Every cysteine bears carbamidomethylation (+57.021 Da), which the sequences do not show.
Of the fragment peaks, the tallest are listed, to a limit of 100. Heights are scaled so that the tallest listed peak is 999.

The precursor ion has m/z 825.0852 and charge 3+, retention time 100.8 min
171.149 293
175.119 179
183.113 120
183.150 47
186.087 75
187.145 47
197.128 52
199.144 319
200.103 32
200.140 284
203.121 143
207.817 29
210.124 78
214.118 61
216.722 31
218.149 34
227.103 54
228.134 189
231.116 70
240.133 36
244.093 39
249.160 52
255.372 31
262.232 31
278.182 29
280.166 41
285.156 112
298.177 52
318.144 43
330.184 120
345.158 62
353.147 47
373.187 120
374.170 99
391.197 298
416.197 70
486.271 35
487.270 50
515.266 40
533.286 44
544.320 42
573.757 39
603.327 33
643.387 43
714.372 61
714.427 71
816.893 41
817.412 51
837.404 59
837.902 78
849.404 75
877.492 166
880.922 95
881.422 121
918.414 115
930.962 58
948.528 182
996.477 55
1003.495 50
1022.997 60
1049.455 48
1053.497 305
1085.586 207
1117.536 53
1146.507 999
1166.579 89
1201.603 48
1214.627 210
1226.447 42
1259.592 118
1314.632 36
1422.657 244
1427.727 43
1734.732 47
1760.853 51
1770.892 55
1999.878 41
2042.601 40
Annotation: 175.119 = y1 +R, 544.320 = y4 +QQL, 643.387 = y5 +V, 714.427 = y6 +A, 877.492 = y7 +Y, 948.528 = y8 +A, 1085.586 = y9 +H, 1214.627 = y10 +E, 1427.727 = y12 +NV, 714.372 = y12^2+, 837.404 = y14^2+ +MD, 1760.853 = y15 +S, 880.922 = y15^2+, 1022.997 = y18^2+ +NAV, 199.144 = b2 +VV, 330.184 = b3 +M, 171.149 = a2, 285.156 = internal VNA, 345.158 = internal MVN, 416.197 = internal MVNA, 837.902 = y14^2+ 13C, 881.422 = y15^2+ 13C
Best match: VVMVNAVSMDNVEHAYAVQQLR (firm)
Chemical formula: C106H173N31O33S2 | Calculated mass: 2472.2253 Da | Share of listed intensity explained: 34% | Cleavages seen: 14 of 21 | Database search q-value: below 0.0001

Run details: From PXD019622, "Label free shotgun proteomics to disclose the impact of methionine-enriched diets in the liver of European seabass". Organism(s): Dicentrarchus labrax. Cleaved with trypsin. Note that the instrument was Q Exactive.